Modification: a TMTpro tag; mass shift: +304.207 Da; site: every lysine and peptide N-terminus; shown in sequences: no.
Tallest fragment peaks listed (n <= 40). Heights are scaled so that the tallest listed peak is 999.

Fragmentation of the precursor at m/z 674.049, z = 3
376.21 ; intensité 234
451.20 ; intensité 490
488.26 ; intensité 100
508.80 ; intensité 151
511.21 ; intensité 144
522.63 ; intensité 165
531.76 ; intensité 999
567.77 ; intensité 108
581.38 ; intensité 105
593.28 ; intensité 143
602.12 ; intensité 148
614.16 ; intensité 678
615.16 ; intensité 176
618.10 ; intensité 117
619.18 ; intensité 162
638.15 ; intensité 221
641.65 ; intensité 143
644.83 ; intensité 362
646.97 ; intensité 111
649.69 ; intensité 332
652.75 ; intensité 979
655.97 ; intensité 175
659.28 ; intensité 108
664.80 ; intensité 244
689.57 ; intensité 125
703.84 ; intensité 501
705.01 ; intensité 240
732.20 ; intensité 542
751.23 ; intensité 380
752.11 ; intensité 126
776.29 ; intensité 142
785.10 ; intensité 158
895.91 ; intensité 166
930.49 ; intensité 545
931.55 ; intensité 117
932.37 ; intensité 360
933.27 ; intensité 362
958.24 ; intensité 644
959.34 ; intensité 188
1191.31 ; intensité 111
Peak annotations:
y1	451.20
y2	614.16
y3	751.23
y3^2+	376.21
y6^2+	531.76
y8^2+	644.83
b3	619.18
b4	732.20
b6	958.24
b10^2+	703.84
b11^2+	785.10
y6-18^2+	522.63
b3-17	602.12
b11-18^2+	776.29
y2 isotope	615.16
y3 isotope	752.11
b6 isotope	959.34
Leading candidate: GEQLPEPTLHYK - 99%
Chemical formula: C80[13C]14H148N18[15N]4O26
Monoisotopic mass: 2019.1286 Da
Precursor neutral mass: 2019.125 Da

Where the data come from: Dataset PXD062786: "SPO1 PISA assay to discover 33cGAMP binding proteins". Organism of origin: Bacillus phage SPO1. Conditions of this sample: material: phage-infected cell lysate; extract: soluble protein after heat treatment (PISA); multiplexed conditions: buffer control, 3′3′-cGAMP 200 µM, 3′3′-cGG 200 µM; heat gradient 48–58 °C. Digest: trypsin. Recorded with CID fragmentation (instrument: Orbitrap Eclipse). Low-resolution MS/MS; allow 0.5 m/z on fragment masses.